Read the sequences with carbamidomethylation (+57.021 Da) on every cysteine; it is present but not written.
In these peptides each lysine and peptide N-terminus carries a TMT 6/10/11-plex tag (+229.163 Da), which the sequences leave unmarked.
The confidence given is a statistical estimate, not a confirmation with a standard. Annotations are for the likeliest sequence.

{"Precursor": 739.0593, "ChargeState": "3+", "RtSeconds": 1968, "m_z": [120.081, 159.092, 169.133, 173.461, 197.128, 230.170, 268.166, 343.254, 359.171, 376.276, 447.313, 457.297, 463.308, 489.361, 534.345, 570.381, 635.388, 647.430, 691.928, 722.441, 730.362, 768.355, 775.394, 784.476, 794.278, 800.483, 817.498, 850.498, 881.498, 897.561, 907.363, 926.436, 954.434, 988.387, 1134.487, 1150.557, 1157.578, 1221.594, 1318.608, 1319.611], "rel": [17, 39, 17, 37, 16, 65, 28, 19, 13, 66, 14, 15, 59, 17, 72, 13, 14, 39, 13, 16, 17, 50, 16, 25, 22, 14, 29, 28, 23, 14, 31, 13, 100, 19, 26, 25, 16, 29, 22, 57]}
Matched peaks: 159.092 = imm. W, 169.133 = int(PV-CO), 197.128 = int(PV), 230.170 = intact tag, 268.166 = int(PVA), 376.276 = y1, 463.308 = y2, 534.345 = y3, 647.430 = y4, 768.355 = b4, 817.498 = y6-CH4SO, 881.498 = y6, 926.436 = a5, 954.434 = b5, 1150.557 = b7, 1221.594 = b8
Candidate: YCNTWPVAISM(+15.99)LASK
Confidence: almost certain, 99%
Other contenders: -
Modified residues: oxidation on M11
Formula: C94[13C]8H161N21[15N]2O27S2
Explained intensity: 58%
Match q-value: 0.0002
Protein match: Sorbitol dehydrogenase (SORD, Q00796)
Position in protein: 300-314
Taxon: Homo sapiens

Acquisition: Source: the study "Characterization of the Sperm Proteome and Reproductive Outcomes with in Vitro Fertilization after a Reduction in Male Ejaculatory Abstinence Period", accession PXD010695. The material is from Homo sapiens. The sample: material: sperm from semen; clinical group: normal. Digestion of the proteins employed trypsin. MS/MS on Orbitrap Fusion, fragmentation by HCD.